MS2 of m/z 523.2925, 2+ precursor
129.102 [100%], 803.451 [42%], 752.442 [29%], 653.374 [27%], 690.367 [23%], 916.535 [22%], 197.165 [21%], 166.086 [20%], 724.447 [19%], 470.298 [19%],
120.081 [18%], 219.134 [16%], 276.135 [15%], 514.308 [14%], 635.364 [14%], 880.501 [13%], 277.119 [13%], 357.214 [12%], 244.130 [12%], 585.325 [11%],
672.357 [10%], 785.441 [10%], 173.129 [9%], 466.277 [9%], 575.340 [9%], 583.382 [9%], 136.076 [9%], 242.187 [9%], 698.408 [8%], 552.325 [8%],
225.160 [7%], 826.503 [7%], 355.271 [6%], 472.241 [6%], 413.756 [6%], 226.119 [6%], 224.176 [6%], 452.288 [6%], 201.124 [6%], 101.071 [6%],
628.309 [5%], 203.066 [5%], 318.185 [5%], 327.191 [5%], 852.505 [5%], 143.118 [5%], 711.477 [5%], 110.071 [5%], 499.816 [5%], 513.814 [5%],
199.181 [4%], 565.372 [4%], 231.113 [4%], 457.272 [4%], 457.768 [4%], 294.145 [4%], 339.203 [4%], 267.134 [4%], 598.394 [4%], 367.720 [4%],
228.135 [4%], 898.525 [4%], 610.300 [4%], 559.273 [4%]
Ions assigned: 166.086 is y(1) +F, 294.145 is y(2) +Q, 552.325 is b(5), 653.374 is b(6) +T, 327.191 is b(6)^2, 752.442 is b(7) +V, 880.501 is b(8) +Q, 276.135 is y(2)-H2O, 277.119 is y(2)-NH3, 635.364 is b(6)-H2O, 318.185 is b(6)-H2O^2, 367.720 is b(7)-H2O^2, 724.447 is a(7), 852.505 is a(8), 101.071 is imm(Q), 120.081 is imm(F)
Top hit: RPQGITVQF
Match probability: 98%
Chemical formula: C47H76N14O13
Mass error: -1.1 ppm
Explained intensity: 29%
Bond coverage: 4 of 8
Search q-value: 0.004
Neutral mass: 1044.570 Da
Order not shown by the fragments: R1-I5
Likely interfering peptide: KLIDKLDSL (2+, m/z 522.82): 219.134 is y(2), 242.187 is b(2), 355.271 is b(3), 470.298 is b(4), 575.340 is y(5), 598.394 is b(5), 690.367 is y(6), 711.477 is b(6), 803.451 is y(7), 826.503 is b(7), 916.535 is y(8)

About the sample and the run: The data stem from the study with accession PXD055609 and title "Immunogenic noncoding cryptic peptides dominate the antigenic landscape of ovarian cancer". Sample origin: Homo sapiens. Tumor tissue or ascites cells lysed in detergent buffer, precleared on Protein A-Sepharose, HLA class I-peptide complexes immunoaffinity-enriched, peptides eluted with 1% TFA and C18 stage-tip purified; LC-MS/MS on Orbitrap Eclipse, searched against RNA-seq-derived noncoding database. Recorded for this sample: clinical group: metastatic ovarian cancer; extract: HLA class I immunopeptidome. The peptides under study were measured in the absence of a protease digestion step. Spectra from Orbitrap Eclipse, fragmentation method HCD.